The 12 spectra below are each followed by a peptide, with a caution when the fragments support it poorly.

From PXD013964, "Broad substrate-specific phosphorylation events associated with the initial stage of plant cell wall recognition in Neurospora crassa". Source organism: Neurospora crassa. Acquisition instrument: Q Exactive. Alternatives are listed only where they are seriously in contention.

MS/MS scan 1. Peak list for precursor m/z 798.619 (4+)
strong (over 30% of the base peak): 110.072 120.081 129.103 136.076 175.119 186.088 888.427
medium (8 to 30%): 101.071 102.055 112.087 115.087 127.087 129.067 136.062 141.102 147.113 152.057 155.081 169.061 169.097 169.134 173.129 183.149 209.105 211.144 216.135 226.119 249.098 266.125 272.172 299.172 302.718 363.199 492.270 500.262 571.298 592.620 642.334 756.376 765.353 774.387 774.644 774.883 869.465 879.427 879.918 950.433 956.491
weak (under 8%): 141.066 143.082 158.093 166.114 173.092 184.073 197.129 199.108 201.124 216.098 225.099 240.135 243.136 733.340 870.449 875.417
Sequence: unknown
Neutral mass: 3190.447 Da

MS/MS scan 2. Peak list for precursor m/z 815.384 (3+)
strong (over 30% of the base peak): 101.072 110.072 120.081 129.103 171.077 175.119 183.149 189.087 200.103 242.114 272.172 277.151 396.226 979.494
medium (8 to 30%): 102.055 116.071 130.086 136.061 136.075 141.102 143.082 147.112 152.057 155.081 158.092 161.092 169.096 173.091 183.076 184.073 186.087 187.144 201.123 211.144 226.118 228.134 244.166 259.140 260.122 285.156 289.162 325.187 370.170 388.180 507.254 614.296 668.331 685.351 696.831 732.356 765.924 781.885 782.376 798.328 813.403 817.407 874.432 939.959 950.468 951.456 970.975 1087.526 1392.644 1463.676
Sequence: unassigned
Neutral mass: 2443.130 Da

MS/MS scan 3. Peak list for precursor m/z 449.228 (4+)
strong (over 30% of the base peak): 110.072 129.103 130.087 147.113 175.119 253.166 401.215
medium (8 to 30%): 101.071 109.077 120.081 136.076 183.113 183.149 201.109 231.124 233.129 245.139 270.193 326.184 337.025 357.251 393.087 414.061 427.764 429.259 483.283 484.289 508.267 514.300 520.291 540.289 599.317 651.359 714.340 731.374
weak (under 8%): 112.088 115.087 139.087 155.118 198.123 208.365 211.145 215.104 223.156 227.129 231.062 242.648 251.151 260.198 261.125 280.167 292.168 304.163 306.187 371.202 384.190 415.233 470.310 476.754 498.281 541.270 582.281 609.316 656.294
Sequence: unidentified
Neutral mass: 1792.883 Da

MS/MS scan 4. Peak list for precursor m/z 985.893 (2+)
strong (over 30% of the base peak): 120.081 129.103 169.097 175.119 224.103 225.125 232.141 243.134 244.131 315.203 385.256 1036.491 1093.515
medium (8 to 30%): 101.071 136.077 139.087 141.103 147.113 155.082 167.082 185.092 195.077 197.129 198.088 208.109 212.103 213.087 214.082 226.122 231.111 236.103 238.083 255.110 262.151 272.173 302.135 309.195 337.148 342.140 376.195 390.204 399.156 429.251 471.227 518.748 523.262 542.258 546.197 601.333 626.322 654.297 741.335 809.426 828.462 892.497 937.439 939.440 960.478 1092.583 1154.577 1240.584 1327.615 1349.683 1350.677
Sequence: SGS(+79.97)QGM(+15.99)SFGPPTSMFNSR
Conf.: favoured
Lower-ranked matches: S(+79.97)GSQGM(+15.99)SFGPPTSMFNSR - outside chance
Localization is not certain.
Neutral mass: 1969.771 Da
Matched peaks for the leading candidate: 101.071 imm Q | 120.081 imm F | 175.119 y1 | 214.082 b3-H3PO4 | 262.151 y2 | 342.140 b4-H3PO4 | 376.195 y3 | 518.748 y9^2+ | 523.262 y4 | 546.197 b6-H3PO4 | 654.297 y5 | 741.335 y6 | 939.440 y8 | 1036.491 y9 | 1093.515 y10 | 1240.584 y11 | 1327.615 y12

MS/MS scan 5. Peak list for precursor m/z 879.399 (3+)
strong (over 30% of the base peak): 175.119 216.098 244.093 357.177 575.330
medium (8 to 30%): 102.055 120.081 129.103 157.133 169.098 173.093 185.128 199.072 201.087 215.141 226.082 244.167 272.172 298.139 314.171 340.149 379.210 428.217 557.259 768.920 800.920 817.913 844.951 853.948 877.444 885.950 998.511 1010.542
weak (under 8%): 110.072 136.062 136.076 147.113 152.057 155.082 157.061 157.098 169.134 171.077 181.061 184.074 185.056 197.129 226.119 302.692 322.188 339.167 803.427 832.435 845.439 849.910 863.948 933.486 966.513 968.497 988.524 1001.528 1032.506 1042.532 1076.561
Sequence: unidentified
Neutral mass: 2635.175 Da

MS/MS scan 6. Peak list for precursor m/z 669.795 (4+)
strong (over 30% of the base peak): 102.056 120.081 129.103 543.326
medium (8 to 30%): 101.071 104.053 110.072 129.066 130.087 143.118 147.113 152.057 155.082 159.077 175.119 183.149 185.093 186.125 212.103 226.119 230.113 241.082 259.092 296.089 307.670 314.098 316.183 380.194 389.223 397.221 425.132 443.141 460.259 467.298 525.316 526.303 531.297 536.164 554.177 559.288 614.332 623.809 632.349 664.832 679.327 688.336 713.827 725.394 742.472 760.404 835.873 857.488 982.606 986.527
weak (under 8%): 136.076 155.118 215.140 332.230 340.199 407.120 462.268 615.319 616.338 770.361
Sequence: unassigned
Neutral mass: 2675.151 Da

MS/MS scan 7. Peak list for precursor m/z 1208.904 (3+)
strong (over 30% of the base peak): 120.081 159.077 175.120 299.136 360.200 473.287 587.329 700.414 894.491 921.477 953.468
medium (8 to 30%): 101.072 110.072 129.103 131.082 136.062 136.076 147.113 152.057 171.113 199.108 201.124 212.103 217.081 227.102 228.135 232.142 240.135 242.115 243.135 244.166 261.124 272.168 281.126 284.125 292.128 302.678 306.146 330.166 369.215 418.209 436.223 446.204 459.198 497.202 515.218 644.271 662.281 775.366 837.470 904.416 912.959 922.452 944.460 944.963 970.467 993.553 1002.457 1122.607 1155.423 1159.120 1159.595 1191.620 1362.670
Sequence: unknown
Neutral mass: 3623.690 Da

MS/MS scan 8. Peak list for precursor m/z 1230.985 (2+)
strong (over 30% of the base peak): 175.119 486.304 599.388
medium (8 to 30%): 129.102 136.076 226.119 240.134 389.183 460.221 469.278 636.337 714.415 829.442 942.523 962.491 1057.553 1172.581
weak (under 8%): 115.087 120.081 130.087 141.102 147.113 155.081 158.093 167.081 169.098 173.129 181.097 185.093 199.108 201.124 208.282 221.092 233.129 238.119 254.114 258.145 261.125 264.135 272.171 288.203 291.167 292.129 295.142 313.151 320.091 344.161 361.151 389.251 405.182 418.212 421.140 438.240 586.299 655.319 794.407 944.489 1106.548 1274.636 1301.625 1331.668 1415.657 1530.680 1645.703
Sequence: VTGM(+15.99)DS(+79.97)EDDNEDDLDDLPTLR
Conf.: secure
PTMs: oxidation on M4 and phosphorylation on S6 | Formula: C94H150N25O48PS | Neutral mass: 2459.955 Da
Matched peaks: 158.093 y1-NH3 | 173.129 a2 | 175.119 y1 | 181.097 int PT-H2O | 199.108 int PT | 201.124 b2 | 240.134 b3-H2O | 258.145 b3 | 288.203 y2 | 320.091 int GM(+15.99)D | 389.251 y3 | 405.182 b4 | 421.140 int TGM(+15.99)D | 469.278 y4-NH3 | 486.304 y4 | 599.388 y5 | 714.415 y6 | 829.442 y7 | 942.523 y8 | 1057.553 y9 | 1172.581 y10 | 1301.625 y11 | 1415.657 y12

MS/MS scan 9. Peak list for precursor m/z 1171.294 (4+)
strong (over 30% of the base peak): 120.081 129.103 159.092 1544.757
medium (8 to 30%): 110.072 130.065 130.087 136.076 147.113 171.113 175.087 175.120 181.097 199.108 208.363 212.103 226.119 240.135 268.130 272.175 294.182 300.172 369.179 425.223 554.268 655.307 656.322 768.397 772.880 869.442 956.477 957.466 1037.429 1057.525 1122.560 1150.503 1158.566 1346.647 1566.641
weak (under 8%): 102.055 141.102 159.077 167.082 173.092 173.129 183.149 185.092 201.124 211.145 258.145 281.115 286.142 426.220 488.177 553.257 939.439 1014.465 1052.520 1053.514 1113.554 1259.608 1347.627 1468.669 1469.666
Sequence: no confident match
Neutral mass: 4681.147 Da

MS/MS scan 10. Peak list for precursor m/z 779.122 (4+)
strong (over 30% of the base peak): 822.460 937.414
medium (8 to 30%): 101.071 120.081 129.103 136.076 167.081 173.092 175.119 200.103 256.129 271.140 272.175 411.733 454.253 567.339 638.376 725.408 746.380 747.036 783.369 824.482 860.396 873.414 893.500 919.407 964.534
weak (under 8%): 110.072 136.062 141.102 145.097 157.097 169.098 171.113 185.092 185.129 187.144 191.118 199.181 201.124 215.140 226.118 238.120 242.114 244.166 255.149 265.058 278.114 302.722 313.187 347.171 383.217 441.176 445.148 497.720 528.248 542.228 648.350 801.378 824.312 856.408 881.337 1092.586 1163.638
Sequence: unknown
Neutral mass: 3112.459 Da

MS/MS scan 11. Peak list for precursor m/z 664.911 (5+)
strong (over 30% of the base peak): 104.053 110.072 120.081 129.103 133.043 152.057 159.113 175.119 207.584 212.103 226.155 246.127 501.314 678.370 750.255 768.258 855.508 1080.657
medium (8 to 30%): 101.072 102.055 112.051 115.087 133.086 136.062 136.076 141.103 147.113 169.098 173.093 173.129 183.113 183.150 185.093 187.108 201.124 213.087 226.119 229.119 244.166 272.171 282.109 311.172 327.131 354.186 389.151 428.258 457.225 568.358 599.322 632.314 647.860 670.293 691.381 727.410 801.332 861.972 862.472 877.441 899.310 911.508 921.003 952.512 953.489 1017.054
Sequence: unknown
Neutral mass: 3319.519 Da

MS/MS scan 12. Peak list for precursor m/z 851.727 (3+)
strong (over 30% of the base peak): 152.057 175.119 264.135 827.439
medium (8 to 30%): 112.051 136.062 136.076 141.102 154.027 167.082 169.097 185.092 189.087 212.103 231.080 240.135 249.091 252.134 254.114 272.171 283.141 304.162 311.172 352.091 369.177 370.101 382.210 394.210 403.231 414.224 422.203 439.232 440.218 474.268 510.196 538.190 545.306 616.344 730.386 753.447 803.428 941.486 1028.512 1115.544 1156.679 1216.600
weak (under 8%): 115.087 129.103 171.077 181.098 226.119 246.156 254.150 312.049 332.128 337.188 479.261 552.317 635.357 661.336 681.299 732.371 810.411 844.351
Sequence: TST(+79.97)PAPAAAAGLTM(+15.99)TSSNPNAAAVER
Conf.: favoured
Lower-ranked matches: TS(+79.97)TPAPAAAAGLTM(+15.99)TSSNPNAAAVER - outside chance; T(+79.97)STPAPAAAAGLTM(+15.99)TSSNPNAAAVER - outside chance
Localization is not certain.
Neutral mass: 2552.159 Da
Matched peaks for the leading candidate: 141.102 int PA-CO | 169.097 int PA | 171.077 b2-H2O | 175.119 y1 | 189.087 b2 | 212.103 int NP | 231.080 int TM(+15.99)-H2O | 240.135 int APA | 249.091 int TM(+15.99) | 283.141 int PNA | 304.162 y2 | 311.172 int APAA | 337.188 int PAPA | 352.091 b3-H2O | 369.177 b4-H3PO4 | 370.101 b3 | 382.210 int PAAAA | 403.231 y3 | 414.224 y8^2+ | 439.232 int PAAAAG | 440.218 b5-H3PO4 | 474.268 y4 | 479.261 int PAPAAA | 510.196 a5 | 538.190 b5 | 545.306 y5 | 616.344 y6 | 730.386 y7 | 810.411 y8-NH3 | 827.439 y8 | 941.486 y9 | 1028.512 y10 | 1115.544 y11 | 1216.600 y12